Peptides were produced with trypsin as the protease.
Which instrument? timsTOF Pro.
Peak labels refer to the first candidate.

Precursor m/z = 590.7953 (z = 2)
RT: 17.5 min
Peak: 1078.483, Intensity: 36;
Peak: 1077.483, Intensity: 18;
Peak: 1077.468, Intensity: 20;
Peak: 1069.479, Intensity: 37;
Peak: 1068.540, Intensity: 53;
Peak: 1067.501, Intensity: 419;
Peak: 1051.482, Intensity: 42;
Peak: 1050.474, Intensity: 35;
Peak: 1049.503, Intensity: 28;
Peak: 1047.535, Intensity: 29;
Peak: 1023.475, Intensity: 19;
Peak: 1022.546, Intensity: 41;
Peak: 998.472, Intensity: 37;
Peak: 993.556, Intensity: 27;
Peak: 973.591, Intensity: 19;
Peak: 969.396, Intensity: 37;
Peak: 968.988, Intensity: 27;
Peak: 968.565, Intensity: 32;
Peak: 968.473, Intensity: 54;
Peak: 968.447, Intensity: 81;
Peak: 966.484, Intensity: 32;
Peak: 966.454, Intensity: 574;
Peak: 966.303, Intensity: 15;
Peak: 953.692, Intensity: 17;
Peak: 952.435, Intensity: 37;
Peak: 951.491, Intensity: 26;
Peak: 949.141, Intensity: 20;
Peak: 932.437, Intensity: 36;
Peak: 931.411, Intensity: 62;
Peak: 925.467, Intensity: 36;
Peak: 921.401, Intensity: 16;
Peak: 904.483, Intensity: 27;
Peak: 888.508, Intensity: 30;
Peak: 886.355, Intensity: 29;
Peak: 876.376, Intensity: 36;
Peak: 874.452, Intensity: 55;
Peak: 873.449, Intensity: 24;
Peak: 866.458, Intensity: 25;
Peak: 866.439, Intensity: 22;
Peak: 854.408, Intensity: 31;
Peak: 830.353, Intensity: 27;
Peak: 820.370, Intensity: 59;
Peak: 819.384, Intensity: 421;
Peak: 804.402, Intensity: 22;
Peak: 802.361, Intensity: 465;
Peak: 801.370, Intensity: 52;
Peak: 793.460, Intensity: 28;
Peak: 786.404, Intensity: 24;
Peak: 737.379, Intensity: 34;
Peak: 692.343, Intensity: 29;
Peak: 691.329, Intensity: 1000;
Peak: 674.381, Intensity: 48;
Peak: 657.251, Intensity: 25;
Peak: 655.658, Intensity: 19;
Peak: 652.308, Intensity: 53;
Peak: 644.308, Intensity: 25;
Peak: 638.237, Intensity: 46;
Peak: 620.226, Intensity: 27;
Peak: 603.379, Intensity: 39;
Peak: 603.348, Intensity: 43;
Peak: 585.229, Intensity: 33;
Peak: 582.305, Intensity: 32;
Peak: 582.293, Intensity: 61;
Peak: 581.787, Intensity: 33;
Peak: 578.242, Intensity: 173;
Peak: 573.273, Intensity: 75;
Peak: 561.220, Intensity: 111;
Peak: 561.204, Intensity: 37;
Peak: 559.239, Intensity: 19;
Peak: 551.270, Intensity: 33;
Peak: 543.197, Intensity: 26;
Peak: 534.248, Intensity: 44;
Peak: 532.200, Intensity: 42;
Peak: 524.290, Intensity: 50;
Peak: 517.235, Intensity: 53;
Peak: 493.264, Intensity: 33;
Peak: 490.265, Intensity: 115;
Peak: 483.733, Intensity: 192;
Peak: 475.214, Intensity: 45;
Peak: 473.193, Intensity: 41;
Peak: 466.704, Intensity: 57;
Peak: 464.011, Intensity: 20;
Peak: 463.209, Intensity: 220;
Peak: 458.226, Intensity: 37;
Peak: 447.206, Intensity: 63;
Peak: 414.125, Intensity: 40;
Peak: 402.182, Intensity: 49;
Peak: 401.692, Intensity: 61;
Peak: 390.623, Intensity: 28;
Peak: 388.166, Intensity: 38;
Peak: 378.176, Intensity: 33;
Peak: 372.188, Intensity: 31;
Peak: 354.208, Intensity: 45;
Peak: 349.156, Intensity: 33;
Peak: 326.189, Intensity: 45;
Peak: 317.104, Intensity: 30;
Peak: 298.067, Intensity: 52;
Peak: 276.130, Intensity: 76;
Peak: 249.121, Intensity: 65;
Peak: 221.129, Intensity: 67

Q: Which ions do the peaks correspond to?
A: 691.329 y6; 966.454 y8; 802.361 y7-NH3; 819.384 y7; 1067.501 y9; 463.209 y4; 483.733 y8++; 578.242 y5; 490.265 b4; 561.220 y5-NH3; 221.129 int TF-CO; 249.121 int TF; 801.370 y7-H2O; 475.214 y8-NH3++; 534.248 y9++; 603.348 b5; 1051.482 y9-NH3 iso1; 1050.474 y9-NH3; 581.787 prec-H2O++; 1049.503 y9-H2O

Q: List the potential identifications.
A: ITFQIDDNSK, very high, 99%